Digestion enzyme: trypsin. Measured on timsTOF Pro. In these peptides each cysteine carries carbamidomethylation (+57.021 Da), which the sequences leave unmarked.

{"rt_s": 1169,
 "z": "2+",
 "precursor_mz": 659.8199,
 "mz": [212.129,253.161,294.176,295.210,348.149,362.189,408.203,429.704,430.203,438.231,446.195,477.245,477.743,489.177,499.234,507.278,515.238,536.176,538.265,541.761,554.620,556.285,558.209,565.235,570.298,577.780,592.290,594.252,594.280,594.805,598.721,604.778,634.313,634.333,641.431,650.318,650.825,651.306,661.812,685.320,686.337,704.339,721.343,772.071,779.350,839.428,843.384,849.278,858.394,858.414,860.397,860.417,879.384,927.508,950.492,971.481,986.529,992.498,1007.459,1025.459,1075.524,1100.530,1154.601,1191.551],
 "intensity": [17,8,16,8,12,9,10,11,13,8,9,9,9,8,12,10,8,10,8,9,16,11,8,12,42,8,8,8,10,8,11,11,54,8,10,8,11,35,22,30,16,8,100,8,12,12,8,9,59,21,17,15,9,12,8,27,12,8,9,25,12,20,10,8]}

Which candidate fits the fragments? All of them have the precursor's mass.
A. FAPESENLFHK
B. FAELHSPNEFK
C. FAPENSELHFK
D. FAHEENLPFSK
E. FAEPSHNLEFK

Best fit: B

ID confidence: confident, 99%
Labelled peaks:
| m/z | ion |
|---|---|
| 294.18 | y2 |
| 348.15 | b3 |
| 429.70 | y7²⁺ |
| 477.25 | y8-H2O²⁺ |
| 477.74 | y8-NH3²⁺ |
| 541.76 | y9-H2O²⁺ |
| 577.78 | y10-NH3²⁺ |
| 634.31 | y5 |
| 650.83 | p-H2O²⁺ |
| 651.31 | p-NH3²⁺ |
| 685.32 | b6 |
| 721.34 | y6 |
| 858.41 | y7 |
| 879.38 | b8-NH3 |
| 971.48 | y8 |
| 1007.46 | b9-H2O |
| 1025.46 | b9 |
| 1100.53 | y9 |